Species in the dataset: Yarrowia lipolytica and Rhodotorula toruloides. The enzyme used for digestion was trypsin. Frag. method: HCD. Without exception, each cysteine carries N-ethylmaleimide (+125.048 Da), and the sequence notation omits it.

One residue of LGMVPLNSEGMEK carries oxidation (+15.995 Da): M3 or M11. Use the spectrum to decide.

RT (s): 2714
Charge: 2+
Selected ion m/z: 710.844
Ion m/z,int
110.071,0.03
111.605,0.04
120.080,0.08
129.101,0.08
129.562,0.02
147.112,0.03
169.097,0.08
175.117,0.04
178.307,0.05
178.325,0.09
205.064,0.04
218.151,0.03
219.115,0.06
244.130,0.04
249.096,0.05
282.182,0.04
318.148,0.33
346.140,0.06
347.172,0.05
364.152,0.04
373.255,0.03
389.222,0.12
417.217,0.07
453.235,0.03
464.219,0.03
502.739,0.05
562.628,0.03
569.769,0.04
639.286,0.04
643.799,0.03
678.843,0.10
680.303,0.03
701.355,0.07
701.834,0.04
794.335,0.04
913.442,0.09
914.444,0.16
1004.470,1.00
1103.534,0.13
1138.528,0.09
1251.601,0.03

The site that agrees with b3 at 318.148, y9 at 1004.470 and y10 at 1103.534 is M3 and not M11. With the modification at M3, the peptide reads LGM[Oxidation]VPLNSEGMEK.

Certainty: confident, 99%
Labelled peaks: y1-H2O (129.10) | y1 (147.11) | int. GM[Oxidation] (205.06) | b3 (318.15) | a4 (389.22) | b4 (417.22) | y4 (464.22) | y9(2+) (502.74) | parent-CH4SO(2+) (678.84) | parent-H2O(2+) (701.83) | y7 (794.34) | y9 (1004.47) | y10 (1103.53)